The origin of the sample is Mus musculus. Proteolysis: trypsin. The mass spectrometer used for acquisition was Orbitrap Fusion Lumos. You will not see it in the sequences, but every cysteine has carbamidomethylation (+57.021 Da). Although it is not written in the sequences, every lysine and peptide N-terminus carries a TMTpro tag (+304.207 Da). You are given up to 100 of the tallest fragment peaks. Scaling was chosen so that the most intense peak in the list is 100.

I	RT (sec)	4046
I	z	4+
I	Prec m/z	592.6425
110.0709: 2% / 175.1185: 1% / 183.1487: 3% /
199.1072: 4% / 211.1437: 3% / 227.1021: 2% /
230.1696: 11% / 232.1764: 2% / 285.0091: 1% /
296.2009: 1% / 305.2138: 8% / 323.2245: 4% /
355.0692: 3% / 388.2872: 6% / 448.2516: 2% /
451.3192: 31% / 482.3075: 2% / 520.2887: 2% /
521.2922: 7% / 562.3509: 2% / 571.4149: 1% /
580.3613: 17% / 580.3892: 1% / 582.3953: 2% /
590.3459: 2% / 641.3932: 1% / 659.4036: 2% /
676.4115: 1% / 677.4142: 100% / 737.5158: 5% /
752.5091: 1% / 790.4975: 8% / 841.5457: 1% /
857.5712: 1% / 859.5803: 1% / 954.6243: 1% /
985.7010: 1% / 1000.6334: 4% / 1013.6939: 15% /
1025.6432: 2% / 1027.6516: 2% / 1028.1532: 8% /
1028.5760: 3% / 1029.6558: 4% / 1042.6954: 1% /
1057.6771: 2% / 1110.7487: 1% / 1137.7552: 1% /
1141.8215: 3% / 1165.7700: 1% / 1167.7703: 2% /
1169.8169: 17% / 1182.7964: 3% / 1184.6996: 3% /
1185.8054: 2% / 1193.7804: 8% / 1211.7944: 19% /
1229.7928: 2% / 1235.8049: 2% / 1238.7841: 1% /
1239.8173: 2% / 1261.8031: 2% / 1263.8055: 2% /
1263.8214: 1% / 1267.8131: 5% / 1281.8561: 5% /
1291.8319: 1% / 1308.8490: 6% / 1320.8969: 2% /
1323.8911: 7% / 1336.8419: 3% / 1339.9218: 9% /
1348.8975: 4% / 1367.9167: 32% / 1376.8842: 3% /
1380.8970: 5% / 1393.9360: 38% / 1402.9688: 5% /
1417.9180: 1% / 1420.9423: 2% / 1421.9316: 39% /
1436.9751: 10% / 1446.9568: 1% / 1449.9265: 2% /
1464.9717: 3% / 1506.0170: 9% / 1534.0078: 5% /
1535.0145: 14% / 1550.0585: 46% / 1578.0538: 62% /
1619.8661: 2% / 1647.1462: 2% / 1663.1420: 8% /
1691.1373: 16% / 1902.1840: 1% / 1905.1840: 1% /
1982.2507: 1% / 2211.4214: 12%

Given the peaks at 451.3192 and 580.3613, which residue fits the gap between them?
The match is glutamate (E): gap 129.0421, residue mass 129.0426.

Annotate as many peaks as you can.
  451.3192 y1 +K
  580.3613 y2 +E
  677.4142 y3 +P
  790.4975 y4 +I
  1000.6334 y6 +PI
  737.5158 b1 +K
  1169.8169 b2 +K
  1367.9167 b4 +PT
  1464.9717 b5 +P
  1578.0538 b6 +I
  1691.1373 b7 +I
  562.3509 y2-H2O
  659.4036 y3-H2O
  1446.9568 b5-H2O
  1141.8215 a2
  1339.9218 a4
  1436.9751 a5
  1550.0585 a6
  1663.1420 a7
  183.1487 PI-CO internal
  199.1072 PT internal
  211.1437 PI internal
  227.1021 PE internal
  305.2138 tag ion

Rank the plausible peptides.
{"KKPTPIIPEK": "near certain, 99%"}

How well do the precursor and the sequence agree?
Expected m/z 592.6425; deviation +0.1 ppm.

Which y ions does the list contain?
y1, y2, y3, y4 and y6.

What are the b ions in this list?
b1, b2, b4, b5, b6 and b7.

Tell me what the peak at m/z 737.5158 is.
The annotation at m/z 737.5158 is b1, which stands for the first residue (K), charge 1+.